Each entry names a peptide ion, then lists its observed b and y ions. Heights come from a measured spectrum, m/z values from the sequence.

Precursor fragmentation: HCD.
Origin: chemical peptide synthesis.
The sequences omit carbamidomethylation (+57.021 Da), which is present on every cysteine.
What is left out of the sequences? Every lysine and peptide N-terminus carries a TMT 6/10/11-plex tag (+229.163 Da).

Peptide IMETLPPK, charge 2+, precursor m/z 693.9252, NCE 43
343.254	59	b1
376.276	100	y1
473.328	62	y2
474.295	25	b2
570.381	80	y3
603.337	53	b3
683.465	4	y4
704.385	48	b4
784.513	1	y5
817.469	11	b5
914.522	1	b6

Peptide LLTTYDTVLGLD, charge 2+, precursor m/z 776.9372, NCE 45
134.045	3	y1
247.129	12	y2
343.254	70	b1
456.338	62	b2
557.386	52	b3
658.434	76	b4
821.497	18	b5
936.524	100	b6
1037.572	22	b7

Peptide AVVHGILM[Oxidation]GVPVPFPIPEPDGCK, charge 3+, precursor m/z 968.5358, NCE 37
301.207	3	b1
318.705	11	b4^2+
347.216	72	b5^2+
376.276	13	y1
400.276	12	b2
403.207	27	y5^2+
403.758	36	b6^2+
460.300	28	b7^2+
499.344	21	b3
516.255	18	y7^2+
533.818	30	b8^2+
536.306	4	y2
562.328	66	b9^2+
572.797	1	y8^2+
593.328	51	y3
611.863	36	b10^2+
621.323	3	y9^2+
636.403	21	b4
660.389	3	b11^2+
693.424	23	b5
694.858	2	y10^2+
708.355	6	y4
709.923	4	b12^2+
743.384	3	y11^2+
805.408	72	y5
806.509	20	b6
919.593	15	b7
934.450	5	y6
1031.503	100	y7
1066.628	4	b8
1123.650	9	b9
1144.587	4	y8
1222.718	15	b10
1241.640	23	y9
1388.708	3	y10
1418.839	4	b12
1485.761	11	y11
1681.882	2	y13

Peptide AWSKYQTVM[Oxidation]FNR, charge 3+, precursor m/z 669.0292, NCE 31
175.119	57	y1
301.207	57	b1
436.230	14	y3
466.292	43	b4^2+
487.287	14	b2
547.824	43	b5^2+
611.853	71	b6^2+
662.377	100	b7^2+
711.911	100	b8^2+
759.900	14	y10^2+
785.429	57	b9^2+
852.940	43	y11^2+
858.963	14	b10^2+
915.984	29	b11^2+

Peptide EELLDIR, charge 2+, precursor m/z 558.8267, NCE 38
175.119	14	y1
288.203	100	y2
359.213	6	b1
488.255	10	b2
601.339	10	b3
629.398	1	y5
714.424	5	b4
758.441	1	y6
829.450	40	b5